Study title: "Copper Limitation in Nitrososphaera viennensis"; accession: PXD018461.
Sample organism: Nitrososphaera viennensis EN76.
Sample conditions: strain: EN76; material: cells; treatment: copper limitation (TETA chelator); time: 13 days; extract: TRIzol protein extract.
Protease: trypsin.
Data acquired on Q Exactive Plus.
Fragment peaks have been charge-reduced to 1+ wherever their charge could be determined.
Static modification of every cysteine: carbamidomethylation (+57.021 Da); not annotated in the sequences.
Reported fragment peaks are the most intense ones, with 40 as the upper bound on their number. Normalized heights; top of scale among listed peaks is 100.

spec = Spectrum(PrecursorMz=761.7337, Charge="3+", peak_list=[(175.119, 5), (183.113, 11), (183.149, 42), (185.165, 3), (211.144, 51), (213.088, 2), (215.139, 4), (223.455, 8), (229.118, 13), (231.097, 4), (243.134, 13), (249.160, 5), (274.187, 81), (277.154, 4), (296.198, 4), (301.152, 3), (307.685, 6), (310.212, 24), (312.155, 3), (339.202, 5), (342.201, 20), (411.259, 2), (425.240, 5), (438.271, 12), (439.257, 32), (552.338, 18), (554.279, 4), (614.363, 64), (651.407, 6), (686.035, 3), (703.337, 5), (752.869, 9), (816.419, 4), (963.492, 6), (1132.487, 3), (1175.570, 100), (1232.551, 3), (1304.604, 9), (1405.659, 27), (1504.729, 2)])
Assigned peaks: 175.12 -> y1; 183.15 -> int(PL-CO); 211.14 -> int(PL); 213.09 -> int(PD); 215.14 -> int(EI-CO); 229.12 -> int(VE); 231.10 -> int(TE); 243.13 -> int(EI); 274.19 -> y2; 307.69 -> y5^2; 310.21 -> int(VPL); 342.20 -> int(LVE); 438.27 -> b5; 439.26 -> int(PLVE); 552.34 -> int(PLVEI); 614.36 -> y5; 651.41 -> int(PLVEIV); 703.34 -> y12^2; 752.87 -> y13^2; 816.42 -> y7; 963.49 -> y8; 1175.57 -> y10; 1304.60 -> y11; 1405.66 -> y12; 1504.73 -> y13
Peptide: AGVPLVEIVTEPDFSDPKDVR
ID confidence: 0.99
Other possibilities: none found
Mods: none
Monoisotopic mass: 2282.1794 Da
Mass error: -0.1 ppm
Bonds covered: 10 of 20
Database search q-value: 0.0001
From protein: Aspartyl/glutamyl-tRNA(Asn/Gln) amidotransferase subunit B (gatB, A0A060HK28)
Position in protein: 172-192
Precursor neutral mass: 2282.179 Da